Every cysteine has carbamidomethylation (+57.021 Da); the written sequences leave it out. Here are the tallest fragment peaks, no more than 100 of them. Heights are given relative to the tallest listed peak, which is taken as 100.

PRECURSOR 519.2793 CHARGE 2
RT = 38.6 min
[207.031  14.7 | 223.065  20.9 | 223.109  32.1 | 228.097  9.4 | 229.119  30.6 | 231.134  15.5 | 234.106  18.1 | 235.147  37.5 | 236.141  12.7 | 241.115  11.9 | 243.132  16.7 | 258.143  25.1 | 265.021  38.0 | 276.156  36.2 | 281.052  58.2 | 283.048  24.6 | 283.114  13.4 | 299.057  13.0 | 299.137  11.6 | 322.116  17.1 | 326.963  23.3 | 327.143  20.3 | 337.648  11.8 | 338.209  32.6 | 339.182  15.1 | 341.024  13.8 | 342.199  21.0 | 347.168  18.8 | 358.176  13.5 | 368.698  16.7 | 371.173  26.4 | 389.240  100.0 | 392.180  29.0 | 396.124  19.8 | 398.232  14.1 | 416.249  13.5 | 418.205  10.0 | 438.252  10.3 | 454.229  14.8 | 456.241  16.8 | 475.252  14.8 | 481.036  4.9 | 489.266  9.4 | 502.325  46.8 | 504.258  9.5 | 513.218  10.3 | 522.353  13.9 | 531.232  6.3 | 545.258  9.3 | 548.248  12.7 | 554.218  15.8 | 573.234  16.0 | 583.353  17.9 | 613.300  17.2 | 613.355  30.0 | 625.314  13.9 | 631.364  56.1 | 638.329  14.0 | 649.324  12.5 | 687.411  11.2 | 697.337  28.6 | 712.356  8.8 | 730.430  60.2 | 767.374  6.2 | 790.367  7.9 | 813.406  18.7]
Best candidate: GSYVEILEK, 99%
Modifications: none
Chemical formula: C47H76N10O16
Intensity explained: 30%
Cleavages seen: 5 of 8
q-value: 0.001
Observed mass: 1036.544 Da
Residues the ladder does not order: G1-Y3, E8-K9
Peaks accounted for: 258.143 is y2-18 | 276.156 is y2 | 389.240 is y3 | 392.180 is int. YVE | 438.252 is y7-18(2+) | 502.325 is y4 | 613.355 is y5-18 | 631.364 is y5 | 649.324 is b6 | 730.430 is y6

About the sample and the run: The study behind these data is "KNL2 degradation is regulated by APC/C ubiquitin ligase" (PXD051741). The analysed material came from Arabidopsis thaliana. Recorded for this sample: extract: IgG bead affinity purification, in-gel tryptic digest. The peptides come from proteins digested with trypsin. The measurements were made on maXis.